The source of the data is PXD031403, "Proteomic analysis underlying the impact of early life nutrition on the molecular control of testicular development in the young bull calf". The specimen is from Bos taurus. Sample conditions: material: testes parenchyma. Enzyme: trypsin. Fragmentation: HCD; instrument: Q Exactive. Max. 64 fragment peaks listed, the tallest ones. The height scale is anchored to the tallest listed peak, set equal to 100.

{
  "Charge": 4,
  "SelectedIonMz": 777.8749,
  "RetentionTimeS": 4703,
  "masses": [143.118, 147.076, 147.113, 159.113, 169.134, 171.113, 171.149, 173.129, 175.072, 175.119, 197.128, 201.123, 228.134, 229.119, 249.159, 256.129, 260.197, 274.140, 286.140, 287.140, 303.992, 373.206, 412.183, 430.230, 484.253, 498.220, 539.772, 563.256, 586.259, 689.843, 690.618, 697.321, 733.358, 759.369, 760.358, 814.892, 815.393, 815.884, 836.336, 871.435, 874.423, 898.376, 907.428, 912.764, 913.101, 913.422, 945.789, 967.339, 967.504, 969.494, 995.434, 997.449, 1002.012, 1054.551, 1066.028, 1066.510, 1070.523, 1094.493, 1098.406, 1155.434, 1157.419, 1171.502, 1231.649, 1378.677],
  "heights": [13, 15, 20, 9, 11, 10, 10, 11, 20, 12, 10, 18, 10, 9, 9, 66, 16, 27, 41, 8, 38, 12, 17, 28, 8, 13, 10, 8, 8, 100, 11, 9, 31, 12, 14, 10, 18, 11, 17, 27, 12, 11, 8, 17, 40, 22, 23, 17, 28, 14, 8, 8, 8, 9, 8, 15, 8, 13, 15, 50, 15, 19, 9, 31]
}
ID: SSVVDDMVHSNPVLYSPGEQPDHC[+57.0215]VVIK
Confidence in the match: 90%
Theoretical neutral mass: 3107.4692 Da
Share of listed intensity explained: 54%
Bonds covered: 13 of 27
Protein match: Inositol-3-phosphate synthase 1 (ISYNA1, Q2NL29)
Organism: Bos taurus
Observed mass: 3107.470 Da
Assignments: a2 = 147.076; y1 = 147.113; int PV-CO = 169.134; b2 = 175.072; int PV = 197.128; b3-H2O = 256.129; y2 = 260.197; b3 = 274.140; b4 = 373.206; int PGEQ = 412.183; y8^2+ = 484.253; y9-NH3^2+ = 539.772; b11^2+ = 586.259; y12^2+ = 689.843; y13^2+ = 733.358; y20^3+ = 759.369; y14^2+ = 814.892; y14^2+ isotope = 815.393; y15^2+ = 871.435; y23^3+ = 874.423; y24^3+ = 912.764; y24^3+ isotope = 913.101; y25^3+ = 945.789; y8 = 967.504; y17^2+ = 969.494; b11 = 1171.502; y12 = 1378.677
Apparently also in the isolation window: GLDIGMMDMC[+57.0215]PGEK/2 at m/z 777.33, with b2 = 171.113; b3 = 286.140; y4 = 430.230; y9 = 1098.406; y10 = 1155.434